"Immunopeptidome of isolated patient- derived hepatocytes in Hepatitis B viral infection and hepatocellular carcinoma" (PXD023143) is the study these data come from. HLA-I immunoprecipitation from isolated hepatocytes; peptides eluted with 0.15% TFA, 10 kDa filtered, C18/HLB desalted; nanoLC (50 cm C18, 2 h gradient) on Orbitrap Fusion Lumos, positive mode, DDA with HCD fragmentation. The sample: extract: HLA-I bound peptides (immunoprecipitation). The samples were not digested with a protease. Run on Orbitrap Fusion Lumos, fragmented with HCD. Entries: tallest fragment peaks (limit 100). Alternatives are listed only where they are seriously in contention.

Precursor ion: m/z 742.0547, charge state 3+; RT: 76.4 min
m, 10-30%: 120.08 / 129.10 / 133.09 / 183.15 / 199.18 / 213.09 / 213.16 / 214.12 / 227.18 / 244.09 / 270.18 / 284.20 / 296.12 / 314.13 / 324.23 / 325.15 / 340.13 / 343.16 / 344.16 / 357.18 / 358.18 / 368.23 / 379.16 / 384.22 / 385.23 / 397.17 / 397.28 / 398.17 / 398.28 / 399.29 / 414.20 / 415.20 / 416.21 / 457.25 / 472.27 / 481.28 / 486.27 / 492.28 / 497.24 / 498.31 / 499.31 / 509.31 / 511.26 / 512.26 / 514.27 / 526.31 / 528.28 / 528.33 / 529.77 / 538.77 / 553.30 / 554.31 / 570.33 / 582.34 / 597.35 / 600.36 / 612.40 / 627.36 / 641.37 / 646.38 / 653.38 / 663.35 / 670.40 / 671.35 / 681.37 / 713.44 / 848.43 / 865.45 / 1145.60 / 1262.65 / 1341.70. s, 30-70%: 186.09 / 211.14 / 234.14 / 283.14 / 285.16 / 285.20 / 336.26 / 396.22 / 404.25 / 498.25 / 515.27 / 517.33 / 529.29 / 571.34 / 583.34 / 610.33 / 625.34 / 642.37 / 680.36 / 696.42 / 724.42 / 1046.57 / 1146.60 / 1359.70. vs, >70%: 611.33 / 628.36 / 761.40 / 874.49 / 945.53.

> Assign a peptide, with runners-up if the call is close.
ANPIIGNGGAPDTTALDELGLSK, probability 99%

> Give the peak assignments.
129.10: y1-H2O; 186.09: b2; 234.14: y2; 283.14: b3; 284.20: internal-IIG; 285.16: internal-IGN; 296.12: internal-PDT-H2O; 314.13: internal-PDT; 324.23: internal-PII; 368.23: a4; 396.22: b4; 404.25: y4; 492.28: b5-NH3; 509.31: b5; 515.27: y10-NH3++; 517.33: y5; 646.38: y6; 663.35: b7-NH3; 671.35: y13-H2O++; 680.36: y21+++; 761.40: y7; 848.43: b10-NH3; 865.45: b10; 874.49: y8; 945.53: y9; 1046.57: y10; 1262.65: y12; 1341.70: y13-H2O; 1359.70: y13